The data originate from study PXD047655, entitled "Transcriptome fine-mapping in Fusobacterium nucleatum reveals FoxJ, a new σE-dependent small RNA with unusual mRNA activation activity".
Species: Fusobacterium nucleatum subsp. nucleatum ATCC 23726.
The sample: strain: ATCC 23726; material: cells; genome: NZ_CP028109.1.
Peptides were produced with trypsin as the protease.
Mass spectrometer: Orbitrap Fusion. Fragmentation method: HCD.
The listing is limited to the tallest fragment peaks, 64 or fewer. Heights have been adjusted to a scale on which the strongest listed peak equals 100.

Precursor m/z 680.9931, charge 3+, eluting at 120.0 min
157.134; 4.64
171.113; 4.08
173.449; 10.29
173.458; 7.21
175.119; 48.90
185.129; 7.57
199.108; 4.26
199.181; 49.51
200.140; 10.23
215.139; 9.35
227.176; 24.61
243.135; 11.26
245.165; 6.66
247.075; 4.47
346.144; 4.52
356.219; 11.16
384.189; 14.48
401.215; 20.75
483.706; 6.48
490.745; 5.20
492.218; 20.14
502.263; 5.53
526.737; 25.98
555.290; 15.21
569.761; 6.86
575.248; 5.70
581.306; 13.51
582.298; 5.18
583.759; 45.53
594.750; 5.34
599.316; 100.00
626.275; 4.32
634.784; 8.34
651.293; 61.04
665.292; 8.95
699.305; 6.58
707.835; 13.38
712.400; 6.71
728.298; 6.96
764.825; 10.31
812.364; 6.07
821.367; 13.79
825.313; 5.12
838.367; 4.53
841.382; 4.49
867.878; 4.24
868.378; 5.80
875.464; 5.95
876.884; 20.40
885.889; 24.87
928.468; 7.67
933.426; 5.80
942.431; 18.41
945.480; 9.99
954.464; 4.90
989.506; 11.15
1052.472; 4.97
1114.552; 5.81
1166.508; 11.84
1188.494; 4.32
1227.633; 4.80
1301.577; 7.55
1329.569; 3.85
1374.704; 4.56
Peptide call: ILELMEAVDNYIPTPER, carrying a calcium ion in place of two protons (+37.947 Da) at an undetermined site
Probability correct: 90%
Other possibilities: none close
Protein: Elongation factor Tu (tuf, Q8R603) | Residues: 189-205
Labelled peaks:
int(AV)	171.113
y1	175.119
int(PT)	199.108
a2	199.181
int(LE-CO)	215.139
b2	227.176
int(LE)	243.135
b3	356.219
y3-NH3	384.189
y3	401.215
y4	502.263
y5-H2O	581.306
y5	599.316
y6	712.400
b7	838.367
y7	875.464
y8	989.506
b9	1052.472
b10	1166.508
a11	1301.577
b11	1329.569